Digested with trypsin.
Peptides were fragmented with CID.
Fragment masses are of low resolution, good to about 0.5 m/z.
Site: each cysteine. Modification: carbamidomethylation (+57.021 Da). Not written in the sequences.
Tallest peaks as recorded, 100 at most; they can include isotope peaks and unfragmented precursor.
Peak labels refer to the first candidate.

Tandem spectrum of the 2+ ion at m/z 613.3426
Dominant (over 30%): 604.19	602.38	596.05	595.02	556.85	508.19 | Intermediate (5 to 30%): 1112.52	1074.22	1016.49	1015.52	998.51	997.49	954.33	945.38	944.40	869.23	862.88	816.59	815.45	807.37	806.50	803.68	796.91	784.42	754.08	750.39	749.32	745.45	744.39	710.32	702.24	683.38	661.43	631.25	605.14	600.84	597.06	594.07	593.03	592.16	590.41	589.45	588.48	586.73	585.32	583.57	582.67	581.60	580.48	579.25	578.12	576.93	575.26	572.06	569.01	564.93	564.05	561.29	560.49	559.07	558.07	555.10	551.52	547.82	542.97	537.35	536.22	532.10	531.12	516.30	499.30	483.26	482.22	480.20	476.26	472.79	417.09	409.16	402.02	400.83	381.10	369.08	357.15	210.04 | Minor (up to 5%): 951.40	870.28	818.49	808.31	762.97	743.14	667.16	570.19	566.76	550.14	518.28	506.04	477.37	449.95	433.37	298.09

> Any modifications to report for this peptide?
Nope.

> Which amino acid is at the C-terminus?
Arginine, R.

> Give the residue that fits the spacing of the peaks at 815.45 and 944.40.
Between the peaks lies a gap of 128.95, matching glutamate (E), for which the residue mass is 129.04.

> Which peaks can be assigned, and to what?
516.30 = y4, 631.25 = y5 +D, 744.39 = y6 +L, 815.45 = y7 +A, 944.40 = y8 +E, 1015.52 = y9 +A, 508.19 = y9++, 1112.52 = y10 +P, 556.85 = y10++, 482.22 = b5, 710.32 = b7 +LD, 997.49 = y9-H2O, 604.19 = precursor-H2O++, 483.26 = b5 13C, 745.45 = y6 13C, 816.59 = y7 13C, 945.38 = y8 13C, 1016.49 = y9 13C

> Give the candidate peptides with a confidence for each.
IPAEALDVIER
Estimated probability: 99%